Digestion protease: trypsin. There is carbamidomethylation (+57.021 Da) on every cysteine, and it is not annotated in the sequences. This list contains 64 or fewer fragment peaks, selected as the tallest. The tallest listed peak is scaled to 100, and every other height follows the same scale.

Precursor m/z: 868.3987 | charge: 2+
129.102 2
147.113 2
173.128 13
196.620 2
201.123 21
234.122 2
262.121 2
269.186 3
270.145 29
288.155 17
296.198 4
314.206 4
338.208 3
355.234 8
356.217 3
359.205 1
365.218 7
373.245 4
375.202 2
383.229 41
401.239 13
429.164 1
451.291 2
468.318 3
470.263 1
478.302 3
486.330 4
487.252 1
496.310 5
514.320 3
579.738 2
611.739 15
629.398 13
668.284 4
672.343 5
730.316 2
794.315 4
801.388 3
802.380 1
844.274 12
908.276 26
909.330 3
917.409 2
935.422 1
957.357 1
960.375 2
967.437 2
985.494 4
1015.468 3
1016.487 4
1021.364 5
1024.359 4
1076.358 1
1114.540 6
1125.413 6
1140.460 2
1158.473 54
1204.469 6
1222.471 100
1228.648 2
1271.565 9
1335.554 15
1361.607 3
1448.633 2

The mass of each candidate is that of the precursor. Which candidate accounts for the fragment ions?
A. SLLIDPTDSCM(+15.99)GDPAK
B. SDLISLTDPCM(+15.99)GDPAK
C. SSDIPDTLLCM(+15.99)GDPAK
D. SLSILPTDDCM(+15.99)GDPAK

D.

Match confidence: 0.99
Explained peaks: {"129.102": "y1-H2O", "147.113": "y1", "173.128": "a2", "201.123": "b2", "270.145": "b3-H2O", "288.155": "b3", "296.198": "int(LSI-H2O)", "314.206": "int(LSI)", "373.245": "a4", "383.229": "b4-H2O", "401.239": "b4", "429.164": "int(PTDD)", "486.330": "a5", "487.252": "y5", "496.310": "b5-H2O", "514.320": "b5", "579.738": "y11-CH4SO++", "611.739": "y11++", "668.284": "y12++", "730.316": "y7-CH4SO", "794.315": "y7", "909.330": "y8", "960.375": "y9-CH4SO", "1024.359": "y9", "1125.413": "y10", "1158.473": "y11-CH4SO", "1204.469": "y11-H2O", "1222.471": "y11", "1335.554": "y12", "1448.633": "y13"}